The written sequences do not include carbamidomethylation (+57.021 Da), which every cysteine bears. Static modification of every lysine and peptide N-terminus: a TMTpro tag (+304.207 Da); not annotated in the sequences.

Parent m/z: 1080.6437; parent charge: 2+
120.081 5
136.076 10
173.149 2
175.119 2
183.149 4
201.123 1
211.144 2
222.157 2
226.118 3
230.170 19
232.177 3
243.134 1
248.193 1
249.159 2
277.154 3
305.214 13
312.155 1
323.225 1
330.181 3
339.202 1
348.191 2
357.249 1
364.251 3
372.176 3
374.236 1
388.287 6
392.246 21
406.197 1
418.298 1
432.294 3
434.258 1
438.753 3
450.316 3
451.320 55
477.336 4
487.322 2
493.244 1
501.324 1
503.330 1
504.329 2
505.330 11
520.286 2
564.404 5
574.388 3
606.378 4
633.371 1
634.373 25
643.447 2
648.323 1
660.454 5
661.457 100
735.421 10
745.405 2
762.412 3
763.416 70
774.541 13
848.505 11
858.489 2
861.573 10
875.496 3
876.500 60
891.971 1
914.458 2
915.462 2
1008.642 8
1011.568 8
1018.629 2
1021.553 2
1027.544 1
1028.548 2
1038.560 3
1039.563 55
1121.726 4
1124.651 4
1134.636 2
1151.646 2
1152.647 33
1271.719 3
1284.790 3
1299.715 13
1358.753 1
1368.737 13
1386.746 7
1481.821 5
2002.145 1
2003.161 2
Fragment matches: 120.081: Imm-F, 136.076: Imm-Y, 183.149: int. LP-CO, 201.123: int. SL, 211.144: int. LP, 243.134: int. LE, 249.159: int. IY-CO, 277.154: int. IY, 305.214: cleaved tag, 330.181: int. LFS-H2O, 348.191: int. LFS, 364.251: a1, 372.176: int. LEE, 392.246: b1, 406.197: int. EIY, 451.320: y1, 477.336: a2, 487.322: b2-H2O, 505.330: b2, 564.404: y2, 606.378: a3, 634.373: b3, 643.447: y3-H2O, 661.457: y3, 735.421: a4, 745.405: b4-H2O, 763.416: b4, 774.541: y4, 848.505: a5, 858.489: b5-H2O, 861.573: y5, 876.500: b5, 1008.642: y6, 1011.568: a6, 1021.553: b6-H2O, 1039.563: b6, 1121.726: y7, 1124.651: a7, 1134.636: b7-H2O, 1152.647: b7, 1271.719: a8, 1284.790: y8, 1299.715: b8, 1358.753: a9, 1368.737: b9-H2O, 1386.746: b9, 1481.821: b10-H2O
Shortlist: {"SLEEIYLFSLPIK": "99%"}
PTMs: only the fixed ones; Molecular formula: C91[13C]14H168N16[15N]4O27; Theoretical neutral mass: 2159.2739 Da; Precursor mass error: -0.5 ppm; Organism: Mus musculus; Measured neutral mass: 2159.273 Da; Order not fixed by the main ion series: none

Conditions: Organism: Mus musculus. Recorded for this sample: strain: C57BL/6J; material: embryonic heart ventricle; time: embryonic day 15.5; multiplexed genotypes: wild type and homozygous Actn2 p.Met228Thr (6 each). The proteins underwent trypsin digestion. Spectrometer: Q Exactive HF.